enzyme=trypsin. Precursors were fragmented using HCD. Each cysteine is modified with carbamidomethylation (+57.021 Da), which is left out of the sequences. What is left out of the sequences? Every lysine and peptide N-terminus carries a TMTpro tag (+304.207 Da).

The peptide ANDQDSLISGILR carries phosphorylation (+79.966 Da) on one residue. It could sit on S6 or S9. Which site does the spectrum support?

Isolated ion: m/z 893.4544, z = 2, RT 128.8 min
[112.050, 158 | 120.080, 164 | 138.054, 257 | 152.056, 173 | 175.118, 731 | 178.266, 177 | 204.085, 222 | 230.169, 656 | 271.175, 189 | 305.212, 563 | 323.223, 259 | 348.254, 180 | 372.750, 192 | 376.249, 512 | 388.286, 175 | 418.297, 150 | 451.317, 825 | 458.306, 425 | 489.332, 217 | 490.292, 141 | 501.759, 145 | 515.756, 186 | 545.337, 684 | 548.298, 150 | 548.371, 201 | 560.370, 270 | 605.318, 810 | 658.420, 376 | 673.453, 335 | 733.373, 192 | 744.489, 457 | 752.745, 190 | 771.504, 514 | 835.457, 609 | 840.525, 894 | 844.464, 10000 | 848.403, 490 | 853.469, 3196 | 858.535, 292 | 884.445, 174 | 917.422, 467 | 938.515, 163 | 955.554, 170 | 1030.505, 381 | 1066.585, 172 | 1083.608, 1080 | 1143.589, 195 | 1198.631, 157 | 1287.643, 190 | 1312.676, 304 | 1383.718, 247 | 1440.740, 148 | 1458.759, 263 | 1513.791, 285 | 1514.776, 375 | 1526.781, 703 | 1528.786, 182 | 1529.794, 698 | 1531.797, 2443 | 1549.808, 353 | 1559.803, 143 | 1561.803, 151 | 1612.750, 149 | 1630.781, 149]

With the modification at S6, the peptide reads ANDQDS(+79.97)LISGILR. Take y5+ at 545.337, y6+ at 658.420 and y7+ at 771.504: this evidence fits S6 and not S9.

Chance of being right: 99%
Identified fragments: [(175.118, "y1+"), (271.175, "y2-NH3+"), (305.212, "cleaved tag"), (348.254, "a1+"), (376.249, "b1+"), (458.306, "y4+"), (490.292, "b2+"), (545.337, "y5+"), (605.318, "b3+"), (658.420, "y6+"), (733.373, "b4+"), (771.504, "y7+"), (840.525, "y8-H3PO4+"), (844.464, "precursor-H3PO4++"), (848.403, "b5+"), (884.445, "precursor-H2O++"), (917.422, "b6-H3PO4+"), (955.554, "y9-H3PO4+"), (1030.505, "b7-H3PO4+"), (1083.608, "y10-H3PO4+"), (1143.589, "b8-H3PO4+"), (1198.631, "y11-H3PO4+"), (1287.643, "b10-H3PO4+"), (1312.676, "y12-H3PO4+")]